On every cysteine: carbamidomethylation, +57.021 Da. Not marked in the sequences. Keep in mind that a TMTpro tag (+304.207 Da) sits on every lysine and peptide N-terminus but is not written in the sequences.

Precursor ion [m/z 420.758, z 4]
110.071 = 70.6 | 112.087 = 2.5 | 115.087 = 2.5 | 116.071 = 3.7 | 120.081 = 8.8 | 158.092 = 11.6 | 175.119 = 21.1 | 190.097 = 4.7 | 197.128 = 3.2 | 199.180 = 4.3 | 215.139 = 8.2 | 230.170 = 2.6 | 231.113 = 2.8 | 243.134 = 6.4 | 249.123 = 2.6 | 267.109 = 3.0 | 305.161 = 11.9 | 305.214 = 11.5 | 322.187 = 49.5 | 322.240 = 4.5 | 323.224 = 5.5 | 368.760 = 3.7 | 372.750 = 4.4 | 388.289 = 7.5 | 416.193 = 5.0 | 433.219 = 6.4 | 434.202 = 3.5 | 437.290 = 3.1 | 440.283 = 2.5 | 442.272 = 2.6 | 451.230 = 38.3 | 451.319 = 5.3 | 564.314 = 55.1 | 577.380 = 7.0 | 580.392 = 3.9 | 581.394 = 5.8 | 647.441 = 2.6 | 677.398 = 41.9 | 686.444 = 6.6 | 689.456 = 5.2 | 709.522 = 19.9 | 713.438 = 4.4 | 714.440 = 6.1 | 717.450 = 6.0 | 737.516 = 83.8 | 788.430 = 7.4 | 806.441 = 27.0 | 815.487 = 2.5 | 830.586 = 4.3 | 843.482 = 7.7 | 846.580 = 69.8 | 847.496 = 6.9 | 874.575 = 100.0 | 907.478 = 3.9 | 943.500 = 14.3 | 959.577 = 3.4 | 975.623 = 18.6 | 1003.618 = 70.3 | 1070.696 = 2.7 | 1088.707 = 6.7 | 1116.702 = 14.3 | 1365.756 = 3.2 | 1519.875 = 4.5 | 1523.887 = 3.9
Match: KHELIEFR
ID confidence: high, 99%
Close rivals: none
Formula: C65[13C]14H128N16[15N]4O19; Calculated monoisotopic mass: 1679.0016 Da; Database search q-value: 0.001; Protein match: Clathrin heavy chain 1 (Cltc, P11442); Order taken from the database: none
Marked peaks:
y1: 175.119
y2: 322.187
y3: 451.230
y4: 564.314
y5: 677.398
y6: 806.441
y7: 943.500
b1: 737.516
b2: 874.575
b3: 1003.618
b4: 1116.702
y1-NH3: 158.092
y2-NH3: 305.161
y3-H2O: 433.219
y3-NH3: 434.202
y6-H2O: 788.430
a1: 709.522
a2: 846.580
a3: 975.623
a4: 1088.707
internal EL-CO: 215.139
internal EL: 243.134
internal HE: 267.109
Imm-H: 110.071
Imm-R-NH3: 112.087
Imm-F: 120.081
whole tag: 305.214

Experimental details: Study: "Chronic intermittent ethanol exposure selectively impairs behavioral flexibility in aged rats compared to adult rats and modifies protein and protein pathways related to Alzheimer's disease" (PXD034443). The origin of the sample is Rattus norvegicus. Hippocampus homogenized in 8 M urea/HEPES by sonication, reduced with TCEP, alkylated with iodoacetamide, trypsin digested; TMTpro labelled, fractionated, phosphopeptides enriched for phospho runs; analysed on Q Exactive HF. Sample conditions: material: hippocampus; time: aged (70 weeks old at start); tmt mix: ethanol gavage and water gavage rats; fraction: 8. Enzyme: trypsin. Instrument of acquisition: Q Exactive HF.